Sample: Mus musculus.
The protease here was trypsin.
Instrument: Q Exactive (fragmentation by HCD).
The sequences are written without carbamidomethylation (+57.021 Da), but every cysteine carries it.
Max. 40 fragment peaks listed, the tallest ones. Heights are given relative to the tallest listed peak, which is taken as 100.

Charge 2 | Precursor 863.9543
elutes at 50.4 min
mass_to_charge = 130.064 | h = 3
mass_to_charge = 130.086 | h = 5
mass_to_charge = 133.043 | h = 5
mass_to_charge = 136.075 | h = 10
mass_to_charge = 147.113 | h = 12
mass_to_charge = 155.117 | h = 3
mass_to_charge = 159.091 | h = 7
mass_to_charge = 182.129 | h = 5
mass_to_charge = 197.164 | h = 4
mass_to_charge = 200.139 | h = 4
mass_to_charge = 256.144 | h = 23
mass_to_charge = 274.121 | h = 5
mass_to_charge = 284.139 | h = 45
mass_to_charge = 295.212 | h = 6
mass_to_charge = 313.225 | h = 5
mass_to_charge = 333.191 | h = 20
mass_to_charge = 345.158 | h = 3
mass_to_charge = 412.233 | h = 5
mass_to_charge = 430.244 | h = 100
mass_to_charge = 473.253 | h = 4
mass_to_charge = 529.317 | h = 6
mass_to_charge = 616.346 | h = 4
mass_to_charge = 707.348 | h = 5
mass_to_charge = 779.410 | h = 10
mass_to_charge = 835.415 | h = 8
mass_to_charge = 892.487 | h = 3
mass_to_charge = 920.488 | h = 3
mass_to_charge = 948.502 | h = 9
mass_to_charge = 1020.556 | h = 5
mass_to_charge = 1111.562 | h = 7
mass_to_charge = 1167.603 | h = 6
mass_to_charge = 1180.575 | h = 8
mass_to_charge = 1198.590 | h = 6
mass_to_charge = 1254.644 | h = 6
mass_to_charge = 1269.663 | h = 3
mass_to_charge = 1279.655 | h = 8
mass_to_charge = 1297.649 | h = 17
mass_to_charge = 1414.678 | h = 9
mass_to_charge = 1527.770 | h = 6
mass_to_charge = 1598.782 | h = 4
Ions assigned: 130.086: y1-NH3+, 133.043: imm(C(cam)), 136.075: imm(Y), 147.113: y1+, 159.091: imm(W), 182.129: b2-H2O+, 200.139: b2+, 256.144: PW-CO internal, 274.121: LC internal, 284.139: PW internal, 295.212: b3-H2O+, 313.225: b3+, 333.191: y2+, 345.158: ALC internal, 412.233: y3-H2O+, 430.244: y3+, 473.253: b4+, 529.317: y4+, 616.346: y5+, 707.348: b6+, 779.410: y6+, 835.415: b7+, 892.487: y7+, 948.502: b8+, 1020.556: y8+, 1111.562: b9+, 1167.603: y9+, 1180.575: b10-H2O+, 1198.590: b10+, 1254.644: y10+, 1269.663: a11+, 1279.655: b11-H2O+, 1297.649: b11+, 1414.678: y11+, 1527.770: y12+, 1598.782: y13+
Proposed sequence: KALCSFQIYSVPWK
Confidence: 99%
Competing matches: none in contention
PTMs: only the fixed ones
Precursor mass error: +1.6 ppm
Taxon: Mus musculus